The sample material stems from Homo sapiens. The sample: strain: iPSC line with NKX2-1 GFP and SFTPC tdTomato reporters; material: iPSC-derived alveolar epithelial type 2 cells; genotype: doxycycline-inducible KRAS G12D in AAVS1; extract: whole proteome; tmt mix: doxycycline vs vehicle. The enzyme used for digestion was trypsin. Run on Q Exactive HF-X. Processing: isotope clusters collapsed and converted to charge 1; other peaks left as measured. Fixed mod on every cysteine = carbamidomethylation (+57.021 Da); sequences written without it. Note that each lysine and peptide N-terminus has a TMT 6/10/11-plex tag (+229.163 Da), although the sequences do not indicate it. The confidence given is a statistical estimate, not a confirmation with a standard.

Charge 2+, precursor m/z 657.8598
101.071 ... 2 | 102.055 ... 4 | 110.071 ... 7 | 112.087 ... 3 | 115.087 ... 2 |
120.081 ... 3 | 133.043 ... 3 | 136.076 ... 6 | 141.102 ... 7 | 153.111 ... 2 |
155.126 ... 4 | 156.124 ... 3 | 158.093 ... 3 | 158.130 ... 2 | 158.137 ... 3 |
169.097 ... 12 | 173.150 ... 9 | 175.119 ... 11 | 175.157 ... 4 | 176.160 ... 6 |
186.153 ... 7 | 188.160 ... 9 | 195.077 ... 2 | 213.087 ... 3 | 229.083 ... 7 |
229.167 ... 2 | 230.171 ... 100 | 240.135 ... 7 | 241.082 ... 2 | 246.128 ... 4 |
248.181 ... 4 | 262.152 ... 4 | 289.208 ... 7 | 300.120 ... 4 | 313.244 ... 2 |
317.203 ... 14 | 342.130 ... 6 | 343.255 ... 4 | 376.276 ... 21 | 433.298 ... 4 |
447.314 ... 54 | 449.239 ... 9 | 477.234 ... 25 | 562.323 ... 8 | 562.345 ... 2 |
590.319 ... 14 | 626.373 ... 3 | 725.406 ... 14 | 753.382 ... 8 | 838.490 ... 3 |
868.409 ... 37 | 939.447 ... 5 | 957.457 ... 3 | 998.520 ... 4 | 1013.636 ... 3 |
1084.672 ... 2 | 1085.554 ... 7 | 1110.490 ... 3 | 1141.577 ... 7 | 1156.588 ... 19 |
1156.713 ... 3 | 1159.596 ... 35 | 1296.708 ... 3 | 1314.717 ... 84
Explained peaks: C(cam) immonium (133.04); Y immonium (136.08); cleaved tag (230.17); a1+ (289.21); b1+ (317.20); y1+ (376.28); y2+ (447.31); a2+ (449.24); b2+ (477.23); a3+ (562.32); y3+ (562.35); b3+ (590.32); y4+ (725.41); b4+ (753.38); y5+ (838.49); b5+ (868.41); b6+ (939.45); y6+ (998.52); parent+ (1314.72)
Best match: SCIYDAK 0.99
Modifications: only the fixed ones; Formula: C52[13C]8H97N11[15N]2O17S; Share of listed intensity explained: 63%; Protein match: P2X purinoceptor 4 (P2RX4, Q99571); Residues the ladder does not order: none